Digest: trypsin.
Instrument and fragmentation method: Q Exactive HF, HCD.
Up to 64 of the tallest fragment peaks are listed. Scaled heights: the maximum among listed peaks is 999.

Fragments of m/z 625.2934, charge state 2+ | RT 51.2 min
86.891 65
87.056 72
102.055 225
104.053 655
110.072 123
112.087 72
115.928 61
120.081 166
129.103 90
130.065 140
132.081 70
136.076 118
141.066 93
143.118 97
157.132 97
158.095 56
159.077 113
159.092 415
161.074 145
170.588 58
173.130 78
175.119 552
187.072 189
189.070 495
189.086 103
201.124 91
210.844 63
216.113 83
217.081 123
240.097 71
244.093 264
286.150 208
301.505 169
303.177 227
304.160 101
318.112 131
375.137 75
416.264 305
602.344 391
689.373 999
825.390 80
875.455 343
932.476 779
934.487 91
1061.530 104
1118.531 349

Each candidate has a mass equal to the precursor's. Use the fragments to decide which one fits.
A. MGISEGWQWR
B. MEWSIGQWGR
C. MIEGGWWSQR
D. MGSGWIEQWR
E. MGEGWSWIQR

It's E: MGEGWSWIQR. Number of matched b and y ions: 4 for A, 2 for B, 3 for C, 4 for D and 12 for E.

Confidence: almost certain
Identified fragments: 102.055 (immonium E), 104.053 (immonium M), 112.087 (immonium R-NH3), 158.095 (y1-NH3), 159.077 (internal-GE-CO), 159.092 (immonium W), 161.074 (a2), 175.119 (y1), 187.072 (internal-GE), 189.070 (b2), 244.093 (internal-GEG), 286.150 (y2-NH3), 303.177 (y2), 318.112 (b3), 375.137 (b4), 416.264 (y3), 602.344 (y4), 689.373 (y5), 875.455 (y6), 932.476 (y7), 1061.530 (y8), 1118.531 (y9)